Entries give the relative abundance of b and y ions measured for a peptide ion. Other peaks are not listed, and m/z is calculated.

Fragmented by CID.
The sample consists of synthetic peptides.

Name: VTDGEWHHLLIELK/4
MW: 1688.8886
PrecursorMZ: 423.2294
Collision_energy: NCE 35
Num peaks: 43
147.113 1 y1
195.123 1 y3++
201.123 3 b2
251.665 1 y4++
260.197 8 y2
289.188 1 y7+++
308.207 1 y5++
316.150 1 b3
334.875 1 y8+++
359.170 1 b9+++
364.749 1 y6++
373.172 1 b4
389.239 1 y3
396.865 13 b10+++
396.901 13 y9+++
413.180 1 b7++
433.279 1 y7++
434.559 1 b11+++
439.915 1 y10+++
458.922 9 y11+++
477.574 8 b12+++
481.709 1 b8++
497.265 1 y12+++
501.808 2 y8++
502.214 9 b5
502.324 9 y4
515.268 1 b13+++
530.947 100 y13+++
538.251 4 b9++
594.793 4 b10++
594.848 4 y9++
615.408 4 y5
651.336 2 b11++
659.369 1 y10++
687.880 8 y11++
688.294 8 b6
715.857 1 b12++
728.492 1 y6
745.394 1 y12++
772.399 1 b13++
825.353 1 b7
865.551 1 y7
962.411 1 b8

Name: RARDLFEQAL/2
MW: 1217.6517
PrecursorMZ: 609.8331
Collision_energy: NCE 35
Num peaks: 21
203.139 5 y2
228.146 7 b2
306.682 4 b5++
331.198 6 y3
380.217 11 b6++
384.247 13 b3
444.738 100 b7++
460.240 6 y4
496.264 3 y8++
499.274 65 b4
508.767 49 b8++
531.783 1 y9++
544.286 72 b9++
720.393 28 y6
759.426 2 b6
835.420 1 y7
888.469 5 b7
991.521 3 y8
1016.527 1 b8
1062.558 6 y9
1087.564 1 b9

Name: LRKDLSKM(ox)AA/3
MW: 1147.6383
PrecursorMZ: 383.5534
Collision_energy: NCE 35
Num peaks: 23
161.092 7 y2
199.647 1 b3++
257.161 100 b4++
262.131 14 y5++
270.192 8 b2
308.127 6 y3
313.703 47 b5++
318.673 11 y6++
357.219 46 b6++
398.287 25 b3
421.266 17 b7++
436.222 19 y4
440.234 7 y8++
494.784 17 b8++
513.314 28 b4
518.284 3 y9++
523.254 40 y5
530.303 93 b9++
626.398 3 b5
636.339 17 y6
713.430 1 b6
751.365 1 y7
841.525 5 b7

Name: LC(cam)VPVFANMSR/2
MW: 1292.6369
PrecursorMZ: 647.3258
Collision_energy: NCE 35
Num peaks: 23
262.151 1 y2
274.122 15 b2
289.639 1 y5++
363.174 1 y6++
373.190 22 b3
393.191 1 y3
461.234 3 y8++
470.243 1 b4
507.234 3 y4
510.768 9 y9++
569.312 3 b5
578.271 4 y5
590.784 2 y10++
716.380 3 b6
725.340 7 y6
787.417 2 b7
824.408 1 y7
901.460 1 b8
921.461 100 y8
1020.530 18 y9
1032.500 1 b9
1119.533 1 b10
1180.560 1 y10

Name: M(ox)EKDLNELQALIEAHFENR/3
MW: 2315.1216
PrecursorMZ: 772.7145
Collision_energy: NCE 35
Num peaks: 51
277.085 3 b2
283.140 1 y4++
289.162 19 y2
351.670 8 y5++
374.171 1 b6++
387.188 7 y6++
405.180 4 b3
418.204 12 y3
438.692 8 b7++
451.709 8 y7++
495.234 12 b8++
508.251 11 y8++
520.207 7 b4
559.263 30 b9++
564.793 10 y9++
565.273 50 y4
594.782 73 b10++
600.312 15 y10++
633.291 11 b5
651.324 26 b11++
664.341 7 y11++
702.332 60 y5
707.866 5 b12++
720.883 19 y12++
747.334 18 b6
785.405 8 y13++
807.906 4 b14++
842.426 23 y14++
876.377 38 b7
876.435 38 b15++
898.968 27 y15++
902.411 100 y7
949.969 14 b16++
956.482 57 y16++
989.461 17 b8
1014.491 45 b17++
1015.496 96 y8
1020.529 37 y17++
1071.512 9 b18++
1085.050 4 y18++
1117.519 7 b9
1128.580 25 y9
1188.557 12 b10
1199.617 20 y10
1301.641 9 b11
1327.675 8 y11
1414.725 3 b12
1440.759 1 y12
1543.767 3 b13
1569.802 1 y13
1614.804 4 b14

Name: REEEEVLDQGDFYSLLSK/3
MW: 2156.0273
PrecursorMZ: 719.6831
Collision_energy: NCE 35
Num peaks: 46
230.660 1 y4++
234.145 9 y2
274.176 2 y5++
286.151 1 b2
337.143 1 b5++
347.229 9 y3
386.677 5 b6++
415.194 4 b3
429.242 6 y7++
443.219 10 b7++
460.313 11 y4
486.755 4 y8++
500.733 11 b8++
515.266 4 y9++
544.236 6 b4
547.345 20 y5
564.762 10 b9++
579.295 16 y10++
593.273 19 b10++
636.809 13 y11++
650.786 13 b11++
673.279 20 b5
693.351 22 y12++
710.408 100 y6
724.320 1 b12++
742.885 5 y13++
772.347 34 b6
805.852 16 b13++
807.406 10 y14++
849.368 10 b14++
857.477 16 y7
871.928 6 y15++
885.431 21 b7
905.910 12 b15++
936.449 3 y16++
962.452 28 b16++
972.504 20 y8
1000.458 10 b8
1005.968 10 b17++
1029.525 29 y9
1128.517 2 b9
1157.584 7 y10
1185.538 1 b10
1272.611 5 y11
1300.565 1 b11
1385.695 1 y12

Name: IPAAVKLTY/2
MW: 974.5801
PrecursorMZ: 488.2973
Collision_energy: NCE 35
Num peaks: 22
182.081 3 y1
211.144 4 b2
282.181 2 b3
283.129 2 y2
290.694 1 b6++
312.192 1 y5++
347.237 1 b7++
347.710 1 y6++
353.218 2 b4
383.229 1 y7++
396.213 1 y3
397.760 2 b8++
431.755 100 y8++
452.287 2 b5
524.308 3 y4
580.382 1 b6
623.376 6 y5
693.466 1 b7
694.413 7 y6
765.451 15 y7
794.513 3 b8
862.503 5 y8

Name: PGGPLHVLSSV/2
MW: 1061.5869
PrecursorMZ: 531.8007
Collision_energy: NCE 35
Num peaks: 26
155.081 1 b2
205.118 26 y2
212.103 4 b3
280.153 13 b6++
292.150 29 y3
309.156 1 b4
321.184 1 y6++
329.687 30 b7++
386.229 45 b8++
405.234 22 y4
422.240 36 b5
426.253 1 y8++
429.745 44 b9++
473.261 41 b10++
483.274 1 y10++
504.303 42 y5
559.299 73 b6
641.362 39 y6
658.367 88 b7
754.446 1 y7
771.451 100 b8
851.499 4 y8
858.483 30 b9
908.520 8 y9
945.515 9 b10
965.541 7 y10